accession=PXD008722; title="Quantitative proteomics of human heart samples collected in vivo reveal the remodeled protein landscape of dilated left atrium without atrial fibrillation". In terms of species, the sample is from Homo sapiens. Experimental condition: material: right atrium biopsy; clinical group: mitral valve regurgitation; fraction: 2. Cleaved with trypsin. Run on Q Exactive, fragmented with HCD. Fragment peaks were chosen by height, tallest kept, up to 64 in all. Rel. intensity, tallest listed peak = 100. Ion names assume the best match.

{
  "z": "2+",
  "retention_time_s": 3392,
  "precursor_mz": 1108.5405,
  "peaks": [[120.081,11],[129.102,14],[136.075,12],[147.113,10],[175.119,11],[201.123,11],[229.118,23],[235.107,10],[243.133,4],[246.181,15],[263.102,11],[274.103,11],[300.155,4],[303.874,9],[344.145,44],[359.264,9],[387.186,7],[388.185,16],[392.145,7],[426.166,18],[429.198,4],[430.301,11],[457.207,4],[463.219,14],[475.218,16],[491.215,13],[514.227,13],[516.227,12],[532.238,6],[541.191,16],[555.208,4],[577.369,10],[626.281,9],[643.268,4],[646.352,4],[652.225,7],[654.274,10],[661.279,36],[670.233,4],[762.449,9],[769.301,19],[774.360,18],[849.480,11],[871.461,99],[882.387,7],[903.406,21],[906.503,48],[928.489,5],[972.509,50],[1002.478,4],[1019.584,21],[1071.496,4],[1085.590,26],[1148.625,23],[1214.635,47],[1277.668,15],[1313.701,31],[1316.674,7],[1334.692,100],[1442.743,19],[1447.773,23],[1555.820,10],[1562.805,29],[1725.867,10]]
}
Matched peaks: y1 +K = 147.11; y2 +V = 246.18; y3 +I = 359.26; y4 +A = 430.30; y5 +F = 577.37; y7 +GQ = 762.45; y8 +S = 849.48; y9 +G = 906.50; y10 +L = 1019.58; y11 +E = 1148.63; y12 +E = 1277.67; y13 +G = 1334.69; y14 +I = 1447.77; y15 +D = 1562.81; y16 +Y = 1725.87; b2 +VE = 229.12; b3 +D = 344.15; b4 +F = 491.22; b5 +Y = 654.27; b6 +D = 769.30; b7 +I = 882.39; y1-H2O = 129.10; y13-H2O = 1316.67; a2 = 201.12; a4 = 463.22; a5 = 626.28; DF-CO internal = 235.11; EL internal = 243.13; DF internal = 263.10; IGE internal = 300.16; ELGS internal = 387.19; EDF internal = 392.15; DFY internal = 426.17; IGEE internal = 429.20; DFYD internal = 541.19; EDFY internal = 555.21; imm(F) = 120.08; imm(Y) = 136.08
Proposed sequence: VEDFYDIGEELGSGQFAIVK
Confidence: 0.99
Runners-up: -
Modified residues: none
Calculated monoisotopic mass: 2215.0685 Da
Precursor error: -0.9 ppm
Intensity explained: 56%
Cleavages seen: 17 of 19
Source protein: Death-associated protein kinase 2 (DAPK2, Q9UIK4)
Precursor neutral mass: 2215.066 Da